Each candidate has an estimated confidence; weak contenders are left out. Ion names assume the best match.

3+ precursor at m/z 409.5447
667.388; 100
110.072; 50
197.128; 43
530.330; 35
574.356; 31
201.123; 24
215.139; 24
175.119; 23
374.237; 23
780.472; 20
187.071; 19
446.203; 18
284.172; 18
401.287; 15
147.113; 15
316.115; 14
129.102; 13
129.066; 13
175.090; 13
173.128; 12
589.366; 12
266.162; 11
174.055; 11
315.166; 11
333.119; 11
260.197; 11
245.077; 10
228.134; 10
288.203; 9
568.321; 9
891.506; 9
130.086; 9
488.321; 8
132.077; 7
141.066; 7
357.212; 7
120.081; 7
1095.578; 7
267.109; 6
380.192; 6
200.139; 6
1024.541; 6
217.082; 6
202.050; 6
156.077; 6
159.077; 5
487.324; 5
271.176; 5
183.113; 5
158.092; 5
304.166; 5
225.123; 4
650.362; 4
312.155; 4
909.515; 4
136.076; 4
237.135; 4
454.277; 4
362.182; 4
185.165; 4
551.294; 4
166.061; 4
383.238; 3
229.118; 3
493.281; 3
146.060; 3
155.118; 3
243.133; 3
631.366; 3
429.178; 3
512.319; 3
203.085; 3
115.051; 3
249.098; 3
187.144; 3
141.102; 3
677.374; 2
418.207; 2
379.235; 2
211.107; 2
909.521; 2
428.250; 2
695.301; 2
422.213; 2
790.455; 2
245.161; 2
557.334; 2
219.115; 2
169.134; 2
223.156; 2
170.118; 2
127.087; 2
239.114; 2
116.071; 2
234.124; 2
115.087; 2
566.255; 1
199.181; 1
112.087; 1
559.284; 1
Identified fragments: 175.119 -> y(1) +R, 288.203 -> y(2) +I, 401.287 -> y(3) +I, 530.330 -> y(4) +E, 667.388 -> y(5) +H, 780.472 -> y(6) +I, 909.515 -> y(7) +E, 1024.541 -> y(8) +D, 1095.578 -> y(9) +A, 203.085 -> b(2) +MA, 158.092 -> y(1)-NH3, 271.176 -> y(2)-NH3, 512.319 -> y(4)-H2O, 650.362 -> y(5)-NH3, 891.506 -> y(7)-H2O, 175.090 -> a(2), 316.115 -> ADE internal, 362.182 -> EIH-H2O internal, 380.192 -> EIH internal, 110.072 -> immonium H, 112.087 -> immonium R-NH3
First choice: MADEIHEIIR, firm, 99%
Precursor error: -0.2 ppm; Share of listed intensity explained: 38%; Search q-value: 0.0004; Precursor neutral mass: 1225.612 Da

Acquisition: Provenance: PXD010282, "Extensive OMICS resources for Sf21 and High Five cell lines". Species listed for the study: Spodoptera frugiperda and Trichoplusia ni. The digest was prepared with trypsin. These are deconvoluted peaks, so an ion of higher charge, the precursor included, can appear at its 1+ m/z.